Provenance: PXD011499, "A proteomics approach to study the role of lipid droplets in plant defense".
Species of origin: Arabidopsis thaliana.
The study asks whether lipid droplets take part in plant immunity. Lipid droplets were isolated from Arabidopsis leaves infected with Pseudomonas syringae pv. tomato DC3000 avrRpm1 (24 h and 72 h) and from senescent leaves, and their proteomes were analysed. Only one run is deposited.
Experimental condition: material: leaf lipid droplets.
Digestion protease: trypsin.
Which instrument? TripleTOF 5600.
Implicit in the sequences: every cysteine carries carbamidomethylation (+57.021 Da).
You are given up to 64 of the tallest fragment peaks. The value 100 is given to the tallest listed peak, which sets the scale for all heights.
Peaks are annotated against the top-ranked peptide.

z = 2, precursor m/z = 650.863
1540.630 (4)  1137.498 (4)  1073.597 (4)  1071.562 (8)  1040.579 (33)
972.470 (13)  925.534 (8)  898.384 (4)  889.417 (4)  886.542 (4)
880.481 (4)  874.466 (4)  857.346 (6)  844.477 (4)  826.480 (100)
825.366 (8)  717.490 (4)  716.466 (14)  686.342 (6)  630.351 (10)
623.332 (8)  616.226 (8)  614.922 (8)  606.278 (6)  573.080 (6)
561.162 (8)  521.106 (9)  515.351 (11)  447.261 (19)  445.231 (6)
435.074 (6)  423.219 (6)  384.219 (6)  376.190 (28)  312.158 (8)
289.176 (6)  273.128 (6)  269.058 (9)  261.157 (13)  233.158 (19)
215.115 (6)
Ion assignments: [(215.115, "y2-17"), (261.157, "b2"), (376.190, "b3"), (630.351, "y6"), (826.480, "y8"), (925.534, "y9"), (1040.579, "y10")]
Assignment: FIDVPVDLVAGR
Probability: 0.90
Monoisotopic mass: 1299.7187 Da | Explained intensity: 44% | Bond coverage: 4 of 11 | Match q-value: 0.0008 | Measured neutral mass: 1299.711 Da | Stretches of unproven order: F1-I2, P5-V6, D7-R12